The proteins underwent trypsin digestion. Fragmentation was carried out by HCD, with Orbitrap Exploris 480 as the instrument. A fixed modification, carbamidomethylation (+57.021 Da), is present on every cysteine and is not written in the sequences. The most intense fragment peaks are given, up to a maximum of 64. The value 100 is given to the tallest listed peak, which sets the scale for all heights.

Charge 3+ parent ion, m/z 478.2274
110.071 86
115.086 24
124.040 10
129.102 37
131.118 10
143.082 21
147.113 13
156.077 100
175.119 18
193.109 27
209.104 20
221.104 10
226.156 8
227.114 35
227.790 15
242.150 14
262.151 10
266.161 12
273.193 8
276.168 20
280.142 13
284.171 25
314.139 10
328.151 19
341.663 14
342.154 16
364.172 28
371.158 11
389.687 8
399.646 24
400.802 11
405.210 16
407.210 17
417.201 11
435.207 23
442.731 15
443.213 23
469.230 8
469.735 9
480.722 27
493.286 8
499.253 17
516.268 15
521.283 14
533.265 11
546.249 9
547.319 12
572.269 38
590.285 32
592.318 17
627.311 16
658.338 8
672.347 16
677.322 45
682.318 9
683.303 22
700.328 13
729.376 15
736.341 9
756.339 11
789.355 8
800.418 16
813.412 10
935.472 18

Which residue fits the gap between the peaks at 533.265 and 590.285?
Delta = 57.020; match: glycine (G) (residue mass 57.021).

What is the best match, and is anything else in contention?
KPASDQESGQETR
Reliability: 0.99

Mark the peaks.
175.12 = y1, 226.16 = b2, 276.17 = y2, 405.21 = y3, 499.25 = b5, 533.27 = y4, 590.29 = y5, 627.31 = b6, 677.32 = y6